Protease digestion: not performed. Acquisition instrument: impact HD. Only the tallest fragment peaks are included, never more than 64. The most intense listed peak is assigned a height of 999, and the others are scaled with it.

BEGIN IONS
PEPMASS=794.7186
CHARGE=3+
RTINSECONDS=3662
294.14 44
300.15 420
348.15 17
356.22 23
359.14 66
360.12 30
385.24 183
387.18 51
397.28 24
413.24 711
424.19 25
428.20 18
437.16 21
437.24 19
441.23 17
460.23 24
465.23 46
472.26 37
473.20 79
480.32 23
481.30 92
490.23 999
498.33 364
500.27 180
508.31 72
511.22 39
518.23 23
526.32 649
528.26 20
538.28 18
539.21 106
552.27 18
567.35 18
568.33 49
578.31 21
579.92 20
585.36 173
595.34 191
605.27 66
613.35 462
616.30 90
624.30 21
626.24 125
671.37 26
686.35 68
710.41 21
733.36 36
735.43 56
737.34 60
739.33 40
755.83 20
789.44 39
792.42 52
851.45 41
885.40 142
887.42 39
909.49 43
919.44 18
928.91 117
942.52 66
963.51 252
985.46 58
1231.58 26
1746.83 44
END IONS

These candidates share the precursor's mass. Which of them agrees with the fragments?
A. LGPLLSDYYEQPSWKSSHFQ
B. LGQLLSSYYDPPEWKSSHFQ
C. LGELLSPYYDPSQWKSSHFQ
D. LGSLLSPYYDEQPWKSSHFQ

Best fit: C
In terms of matched b and y ions, the counts are 9 for A, 6 for B, 15 for C and 6 for D.

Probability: 0.99
Peaks accounted for: 294.14 -> y2 | 518.23 -> y4 | 605.27 -> y5 | 733.36 -> y6 | 919.44 -> y7 | 1231.58 -> y10 | 616.30 -> y10^2 | 885.40 -> y14^2 | 928.91 -> y15^2 | 985.46 -> y16^2 | 300.15 -> b3 | 413.24 -> b4 | 526.32 -> b5 | 613.35 -> b6 | 710.41 -> b7 | 508.31 -> b5-H2O | 595.34 -> b6-H2O | 385.24 -> a4 | 498.33 -> a5 | 585.36 -> a6 | 348.15 -> int. SPY | 356.22 -> int. ELL | 424.19 -> int. PYY | 539.21 -> int. PYYD